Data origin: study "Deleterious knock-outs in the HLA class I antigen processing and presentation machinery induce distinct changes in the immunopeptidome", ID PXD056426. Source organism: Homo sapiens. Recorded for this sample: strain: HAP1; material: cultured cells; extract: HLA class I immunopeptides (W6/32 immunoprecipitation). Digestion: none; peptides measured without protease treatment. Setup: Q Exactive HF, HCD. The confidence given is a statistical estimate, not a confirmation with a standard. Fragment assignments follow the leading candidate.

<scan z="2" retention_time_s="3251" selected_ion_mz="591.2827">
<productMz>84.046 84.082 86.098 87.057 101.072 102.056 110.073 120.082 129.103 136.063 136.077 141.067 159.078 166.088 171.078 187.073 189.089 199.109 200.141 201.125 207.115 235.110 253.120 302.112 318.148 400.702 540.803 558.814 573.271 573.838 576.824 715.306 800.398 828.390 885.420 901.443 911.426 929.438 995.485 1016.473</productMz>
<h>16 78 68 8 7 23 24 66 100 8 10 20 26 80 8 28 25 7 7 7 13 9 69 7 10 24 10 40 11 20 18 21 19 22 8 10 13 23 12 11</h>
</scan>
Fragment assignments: 166.088: y1 +F, 253.120: y2 +S, 995.485: y8, 187.073: b2 +GE, 715.306: b6, 828.390: b7 +I, 929.438: b8 +T, 1016.473: b9 +S, 235.110: y2-H2O, 911.426: b8-H2O, 159.078: a2, 800.398: a7, 901.443: a8, 171.078: internal TS-H2O, 189.089: internal TS, 84.046: imm. E-H2O, 86.098: imm. L/I, 87.057: imm. N, 102.056: imm. E, 120.082: imm. F
Call: GEEERNITSF
Match confidence: high
Molecular formula: C49H76N14O20; Theoretical neutral mass: 1180.5360 Da; Matched intensity: 57%; Bond coverage: 5 of 9; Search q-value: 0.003; Protein match: Galectin-8 (LGALS8, O00214); Location: 250-259; Organism: Homo sapiens; Observed mass: 1180.551 Da